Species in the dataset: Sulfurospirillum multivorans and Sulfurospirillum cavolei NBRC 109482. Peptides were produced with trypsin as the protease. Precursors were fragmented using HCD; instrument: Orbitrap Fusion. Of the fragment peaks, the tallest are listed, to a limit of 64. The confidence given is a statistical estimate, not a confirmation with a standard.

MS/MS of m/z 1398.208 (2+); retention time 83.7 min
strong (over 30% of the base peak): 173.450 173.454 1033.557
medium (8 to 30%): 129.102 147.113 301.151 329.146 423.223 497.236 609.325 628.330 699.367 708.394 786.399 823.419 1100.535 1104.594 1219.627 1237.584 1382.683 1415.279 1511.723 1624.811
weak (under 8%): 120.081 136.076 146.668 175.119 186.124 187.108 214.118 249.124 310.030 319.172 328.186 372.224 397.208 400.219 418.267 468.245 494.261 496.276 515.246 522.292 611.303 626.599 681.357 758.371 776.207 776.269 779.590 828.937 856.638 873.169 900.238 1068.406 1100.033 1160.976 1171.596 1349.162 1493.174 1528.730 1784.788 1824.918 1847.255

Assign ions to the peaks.
y1 +K (147.113), y3 +FE (423.223), y4 +V (522.292), y5 +S (609.325), y6 +V (708.394), y7 +D (823.419), y9 +PI (1033.557), y10 +A (1104.594), y11 +D (1219.627), y12 +Y (1382.683), y13 +E (1511.723), y14 +I (1624.811), y16 +TV (1824.918), b2 +SV (187.108), b3 +N (301.151), b4 +V (400.219), b5 +D (515.246), b6 +L (628.330), b7 +A (699.367), b8 +S (786.399), b12 (1171.596), y1-18 (129.102), b5-18 (497.236), b6-17 (611.303), b7-18 (681.357), a4 (372.224), int(VN-28) (186.124), int(VN) (214.118), int(VDL) (328.186), int(NVD) (329.146), int(DAPI) (397.208), F immonium (120.081), Y immonium (136.076)

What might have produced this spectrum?
SVNVDLASGQTVIEYDAPIDVSVFEK
Certainty: confident, 99%